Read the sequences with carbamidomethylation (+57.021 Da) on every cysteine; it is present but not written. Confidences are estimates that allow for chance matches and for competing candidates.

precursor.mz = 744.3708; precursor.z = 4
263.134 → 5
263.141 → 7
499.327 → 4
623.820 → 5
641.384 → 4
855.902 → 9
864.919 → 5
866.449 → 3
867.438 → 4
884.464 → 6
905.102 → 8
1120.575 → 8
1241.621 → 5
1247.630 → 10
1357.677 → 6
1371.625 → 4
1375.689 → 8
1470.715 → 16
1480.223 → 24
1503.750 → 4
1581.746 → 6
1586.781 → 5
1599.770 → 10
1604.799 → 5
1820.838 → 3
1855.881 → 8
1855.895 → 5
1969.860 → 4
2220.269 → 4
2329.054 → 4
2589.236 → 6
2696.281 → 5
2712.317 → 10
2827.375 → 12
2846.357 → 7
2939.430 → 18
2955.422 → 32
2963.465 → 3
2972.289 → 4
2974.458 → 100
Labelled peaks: 263.14 [y2], 641.38 [y5], 884.46 [y7], 1241.62 [y10], 1599.77 [y13], 1855.88 [y15], 2329.05 [y19], 2846.36 [y23], 499.33 [b4], 1247.63 [b10], 1375.69 [b11], 1503.75 [b12], 1604.80 [b13], 2712.32 [b22], 866.45 [y7-H2O], 867.44 [y7-NH3], 1581.75 [y13-H2O], 855.90 [y14-NH3++], 1357.68 [b11-H2O], 1586.78 [b13-H2O], 2974.46 [p]
Best hit: KIEKFQSEEQQQTEDELQDKIHPF
Assignment confidence: secure
Could also be: -
Theoretical neutral mass: 2973.4356 Da; Species: Bos taurus; Observed mass: 2973.454 Da

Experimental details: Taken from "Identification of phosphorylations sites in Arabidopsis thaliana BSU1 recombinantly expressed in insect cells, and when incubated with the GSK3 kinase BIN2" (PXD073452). The biological material was derived from Arabidopsis thaliana. Recombinant proteins run on SDS-PAGE, Coomassie-stained bands excised and digested with trypsin or chymotrypsin; nano-LC C18 reversed-phase separation with data-dependent MS/MS on a timsTOF Pro (PASEF) or Orbitrap Fusion (HCD, ion trap MS2). Proteolytic enzyme: chymotrypsin.